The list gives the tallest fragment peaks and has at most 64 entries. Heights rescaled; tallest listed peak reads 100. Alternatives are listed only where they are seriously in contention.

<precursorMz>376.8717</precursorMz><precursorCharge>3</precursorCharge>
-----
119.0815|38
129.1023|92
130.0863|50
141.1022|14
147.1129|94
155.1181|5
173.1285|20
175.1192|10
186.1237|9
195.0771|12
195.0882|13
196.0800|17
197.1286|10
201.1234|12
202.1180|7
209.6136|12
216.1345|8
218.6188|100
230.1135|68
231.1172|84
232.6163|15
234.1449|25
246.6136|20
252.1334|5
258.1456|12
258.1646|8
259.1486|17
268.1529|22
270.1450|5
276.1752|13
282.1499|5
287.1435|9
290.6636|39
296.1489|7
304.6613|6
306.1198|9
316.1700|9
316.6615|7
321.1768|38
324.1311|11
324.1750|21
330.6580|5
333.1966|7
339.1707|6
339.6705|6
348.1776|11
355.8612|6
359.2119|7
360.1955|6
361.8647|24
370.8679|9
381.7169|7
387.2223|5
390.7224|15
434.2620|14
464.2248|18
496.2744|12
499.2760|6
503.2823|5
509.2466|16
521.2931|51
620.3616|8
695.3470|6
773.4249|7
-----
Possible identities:
* HGEK(cam)VSLSSK (confidence 0.90)
Modifications: carbamidomethylation on K4 | Molecular formula: C47H81N15O17 | Mass error: -0.2 ppm | Matched intensity: 42% | Backbone bonds with an ion: 9 of 9 | From protein: DNA repair protein RAD50 (RAD50, Q92878) | Protein positions: 123-132 | Taxon: Homo sapiens | Order not fixed by the main ion series: none
What each peak is: y1 147.1129; y2 234.1449; y3 321.1768; y4 434.2620; y5 521.2931; y6 620.3616; y9(2+) 496.2744; b2 195.0882; b3 324.1311; b4 509.2466; b5(2+) 304.6613; b6 695.3470; b6(2+) 348.1776; y1-H2O 129.1023; y1-NH3 130.0863; y2-H2O 216.1345; y5-H2O 503.2823; b3-H2O 306.1198; b4-NH3(2+) 246.6136; b5-NH3(2+) 296.1489; b6-H2O(2+) 339.1707; precursor-H2O(3+) 370.8679; internal VSLS 387.2223

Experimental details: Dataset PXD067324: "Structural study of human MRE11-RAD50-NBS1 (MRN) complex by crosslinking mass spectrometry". Origin (species): Homo sapiens. Recorded for this sample: material: purified recombinant MRN complex with ATM and DNA; strain: Expi293F (expression host); treatment: BS3 crosslinking with 80 bp dsDNA, ATP and ATM; extract: in-gel trypsin digest. The protease here was trypsin. For these measurements the instrument was Orbitrap Exploris 480. Fragment m/z values are singly charged equivalents where a charge could be assigned, and as recorded otherwise.